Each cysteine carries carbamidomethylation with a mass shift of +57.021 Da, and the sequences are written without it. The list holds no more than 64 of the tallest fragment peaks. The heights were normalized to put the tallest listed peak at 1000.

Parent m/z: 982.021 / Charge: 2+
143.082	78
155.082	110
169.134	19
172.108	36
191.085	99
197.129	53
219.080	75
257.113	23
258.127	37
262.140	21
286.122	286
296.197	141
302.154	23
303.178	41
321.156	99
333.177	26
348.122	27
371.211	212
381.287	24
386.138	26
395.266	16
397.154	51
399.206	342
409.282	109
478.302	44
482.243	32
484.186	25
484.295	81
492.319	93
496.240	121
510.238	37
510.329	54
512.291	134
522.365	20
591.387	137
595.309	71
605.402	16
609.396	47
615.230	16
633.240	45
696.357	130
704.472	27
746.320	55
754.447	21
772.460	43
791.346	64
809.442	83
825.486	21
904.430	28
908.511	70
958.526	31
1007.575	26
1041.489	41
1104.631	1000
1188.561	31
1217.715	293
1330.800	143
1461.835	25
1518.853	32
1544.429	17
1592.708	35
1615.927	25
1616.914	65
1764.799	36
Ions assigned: 1104.631 is y10+; 399.206 is internal PGMI; 1217.715 is y11+; 286.122 is internal PGM; 1330.800 is y12+; 296.197 is internal PVV; 512.291 is internal PGMII; 696.357 is y6+; 496.240 is y4+; 155.082 is internal PG; 409.282 is internal IPVV; 191.085 is a2+; 809.442 is y7+; 219.080 is b2+; 595.309 is y5+; 908.511 is y8+; 746.320 is b7+; 510.329 is internal PVVIT; 197.129 is internal PV; 609.396 is internal PVVITV; 633.240 is b6+; 1518.853 is y14+; 348.122 is b3+; 333.177 is y3+; 1007.575 is y9+; 484.186 is b5-H2O+; 1615.927 is y15+; 1461.835 is y13+; 302.154 is internal GMI; 262.140 is y2+; 169.134 is internal PV-CO; 615.230 is b6-H2O+
Top candidate: SMEPGMIIPVVITVYADK
Match confidence: 99%
Theoretical neutral mass: 1962.0206 Da
Backbone bonds with an ion: 15 of 17
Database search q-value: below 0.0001
Protein: Large ribosomal subunit protein uL11 (rplK, A0A0B7GUF1)
Observed mass: 1962.027 Da
Order not fixed by the main ion series: S1-M2, D17-K18

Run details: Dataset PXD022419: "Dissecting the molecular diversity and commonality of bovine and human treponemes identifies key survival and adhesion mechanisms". Experimental condition: organism: Treponema phagedenis; material: cell pellet. Enzymatic digestion was performed using trypsin. The spectra were recorded on Q Exactive.